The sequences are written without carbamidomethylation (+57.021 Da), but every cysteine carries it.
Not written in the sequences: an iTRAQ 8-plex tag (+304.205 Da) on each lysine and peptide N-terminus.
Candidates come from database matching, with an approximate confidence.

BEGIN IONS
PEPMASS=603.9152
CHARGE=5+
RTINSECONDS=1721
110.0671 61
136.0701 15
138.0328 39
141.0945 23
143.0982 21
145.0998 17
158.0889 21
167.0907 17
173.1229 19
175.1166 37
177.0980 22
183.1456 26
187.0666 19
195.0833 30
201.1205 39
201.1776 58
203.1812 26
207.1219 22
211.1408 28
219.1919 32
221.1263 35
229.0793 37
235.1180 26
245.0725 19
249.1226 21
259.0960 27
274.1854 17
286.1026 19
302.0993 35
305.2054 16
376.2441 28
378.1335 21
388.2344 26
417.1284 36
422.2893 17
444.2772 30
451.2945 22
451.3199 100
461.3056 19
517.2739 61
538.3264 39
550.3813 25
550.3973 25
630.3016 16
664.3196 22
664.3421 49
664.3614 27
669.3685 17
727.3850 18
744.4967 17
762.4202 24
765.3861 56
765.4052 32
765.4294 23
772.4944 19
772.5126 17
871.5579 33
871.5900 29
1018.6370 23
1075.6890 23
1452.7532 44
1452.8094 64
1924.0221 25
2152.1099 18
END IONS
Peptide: RPLTVFGFDDAPHGHAEVTFENVR
Probability: 99%
Modifications: only the fixed ones; Molecular formula: C129[13C]7H203N38[15N]O39; Mass error: +3.0 ppm; Explained intensity: 30%; Protein: Acyl-CoA dehydrogenase IBR3 (Ahy_Scaffold6g108257, A0A444WQ05); Measured neutral mass: 3014.540 Da
Fragment ions:
175.1166	y1+
274.1854	y2+
388.2344	y3+
517.2739	y4+
664.3421	y5+
765.3861	y6+
461.3056	b1+
772.4944	b4+
871.5579	b5+
1018.6370	b6+
538.3264	b7++
669.3685	b9++
1452.7532	b10+
762.4202	b11++
2152.1099	b17+
158.0889	y1-NH3+
744.4967	a4+
302.0993	int(DDA)

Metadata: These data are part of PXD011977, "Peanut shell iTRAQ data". The material is from Arachis hypogaea. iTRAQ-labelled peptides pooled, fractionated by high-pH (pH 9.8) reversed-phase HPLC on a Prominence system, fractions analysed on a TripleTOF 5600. Recorded for this sample: run type: fraction series; material: shell; extract: high-pH reversed-phase peptide fraction; itraq channels: mixed treatment conditions. Digestion protease: trypsin. The peptides were measured on TripleTOF 5600.